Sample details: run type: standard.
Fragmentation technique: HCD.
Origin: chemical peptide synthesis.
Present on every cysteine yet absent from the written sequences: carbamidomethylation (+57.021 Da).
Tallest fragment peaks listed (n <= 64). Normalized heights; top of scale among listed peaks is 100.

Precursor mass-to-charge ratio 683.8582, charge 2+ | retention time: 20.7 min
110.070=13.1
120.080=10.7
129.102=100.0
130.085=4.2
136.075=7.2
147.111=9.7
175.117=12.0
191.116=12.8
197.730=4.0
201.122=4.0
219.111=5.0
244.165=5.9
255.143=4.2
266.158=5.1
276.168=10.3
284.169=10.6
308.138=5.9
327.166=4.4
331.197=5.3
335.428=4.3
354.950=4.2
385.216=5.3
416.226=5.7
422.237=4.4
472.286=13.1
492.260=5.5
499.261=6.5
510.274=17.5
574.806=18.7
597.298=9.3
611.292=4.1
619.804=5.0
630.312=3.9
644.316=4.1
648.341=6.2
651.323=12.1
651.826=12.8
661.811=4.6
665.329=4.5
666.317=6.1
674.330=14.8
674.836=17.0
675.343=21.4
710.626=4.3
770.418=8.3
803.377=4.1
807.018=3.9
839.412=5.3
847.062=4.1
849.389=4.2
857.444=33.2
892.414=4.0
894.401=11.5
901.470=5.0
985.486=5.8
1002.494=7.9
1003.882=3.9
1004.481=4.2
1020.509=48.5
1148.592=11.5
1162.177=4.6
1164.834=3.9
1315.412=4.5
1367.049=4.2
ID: AFKYSSALNTHK - very high, 99%
Calculated mass: 1365.7041 Da
Precursor mass error: -1.6 ppm
Precursor neutral mass: 1365.702 Da
Residues whose order the peaks leave open: S6-L8
Peak annotations:
* 129.102 = y1-H2O
* 1020.509 = y9
* 857.444 = y8
* 675.343 = precursor-NH3++
* 574.806 = y10++
* 510.274 = b4
* 110.070 = imm(H)
* 191.116 = a2
* 1148.592 = y10
* 120.080 = imm(F)
* 284.169 = y2
* 276.168 = FK internal
* 147.111 = y1
* 597.298 = b5
* 770.418 = y7
* 1002.494 = y9-H2O
* 136.075 = imm(Y)
* 499.261 = y4
* 648.341 = y11++
* 666.317 = b6-H2O
* 492.260 = b4-H2O
* 385.216 = y3
* 266.158 = y2-H2O
* 219.111 = b2
* 130.085 = y1-NH3